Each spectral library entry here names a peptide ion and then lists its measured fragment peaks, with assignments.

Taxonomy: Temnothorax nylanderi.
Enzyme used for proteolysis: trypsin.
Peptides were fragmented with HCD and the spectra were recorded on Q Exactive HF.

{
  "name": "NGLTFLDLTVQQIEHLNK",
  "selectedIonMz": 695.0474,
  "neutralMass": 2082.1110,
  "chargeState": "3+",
  "data": [[166.26,111],[172.07,899,"b2"],[178.05,222],[210.03,341],[221.13,381,"internal TF-CO"],[226.12,188],[228.27,999],[249.12,389,"internal TF"],[261.16,316,"y2"],[267.15,110,"b3-H2O"],[285.16,556,"b3"],[351.17,147],[368.19,161,"b4-H2O"],[369.18,161,"b4-NH3"],[374.24,161,"y3"],[376.19,136,"internal FLD"],[386.20,180,"b4"],[474.61,113],[477.24,153],[511.30,167,"y4"],[605.34,162,"y10++"],[640.34,255,"y5"],[719.89,164],[753.43,298,"y6"],[864.44,172,"y7-NH3"],[881.49,272,"y7"],[901.01,117],[983.19,156],[992.51,270,"y8-NH3"],[1009.55,437,"y8"],[1010.54,159],[1108.61,341,"y9"],[1178.42,148],[1209.67,293,"y10"],[1322.73,163,"y11"],[1437.79,180,"y12"],[1448.36,115]]
}
Posterior probability: 0.99

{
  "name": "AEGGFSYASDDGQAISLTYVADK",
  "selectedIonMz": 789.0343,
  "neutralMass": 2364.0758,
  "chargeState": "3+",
  "data": [[173.09,240,"a2"],[173.13,193,"internal IS-CO"],[175.12,116],[178.05,612],[186.09,129,"internal GQ"],[200.14,178],[201.09,166,"b2"],[201.12,177,"internal IS"],[210.03,308],[216.10,102],[228.14,90],[228.27,892],[246.18,132],[256.17,108],[262.14,144,"y2"],[285.16,139],[333.18,341,"y3"],[432.25,335,"y4"],[442.27,190],[446.16,125],[447.23,170],[531.22,88,"b6-H2O"],[542.30,85],[543.30,141],[595.31,195,"y5"],[676.24,110],[696.36,399,"y6"],[712.30,135,"b7"],[754.03,99],[809.45,252,"y7"],[865.38,111],[883.53,133],[896.48,999,"y8"],[1009.57,329,"y9"],[1080.60,227,"y10"],[1141.29,98],[2131.27,104]]
}
Posterior probability: 0.99

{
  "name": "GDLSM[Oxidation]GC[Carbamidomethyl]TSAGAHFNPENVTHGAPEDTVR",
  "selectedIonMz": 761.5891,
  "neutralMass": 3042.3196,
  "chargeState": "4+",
  "data": [[210.03,132],[228.10,92],[235.08,236,"internal SM[Oxidation]"],[239.11,70,"internal TH"],[240.14,73],[266.12,76,"internal GAH"],[286.14,247,"b3"],[292.09,79,"internal SM[Oxidation]G"],[327.17,74],[328.15,84],[341.15,119,"internal NPE"],[355.16,203,"b4-H2O"],[372.09,145],[373.17,209,"b4"],[375.24,343,"y3"],[389.11,103],[490.26,104,"y4"],[491.24,487,"y9++"],[541.77,216,"y10++"],[640.64,101,"y17+++"],[641.31,74],[648.32,110,"y12++"],[652.80,88],[683.33,96,"y19+++"],[707.00,114,"y20+++"],[716.36,677,"y6"],[736.01,154,"y21+++"],[745.84,91],[764.37,76],[769.70,254,"y22+++"],[787.40,242,"y7"],[788.39,94],[818.39,265,"y15++"],[823.04,146,"y23+++"],[824.03,78],[836.05,74],[836.38,132],[842.05,632,"y24+++"],[844.42,999,"y8"],[869.72,86],[870.06,157],[891.07,113,"y25+++"],[891.39,265],[891.93,185,"y16++"],[892.42,319],[893.41,91],[898.74,98],[899.07,205],[899.73,90],[914.40,81],[920.07,135,"y26+++"],[920.41,311,"y26+++ M+1"],[960.45,241,"y17++"],[981.48,478,"y9"],[996.47,70],[1003.41,110],[1024.48,199,"y19++"],[1060.02,88],[1060.50,158],[1082.52,385,"y10"],[1103.52,142,"y21++"],[1154.04,133,"y22++"],[1263.07,93],[1521.73,130,"y14"]]
}
Posterior probability: 0.99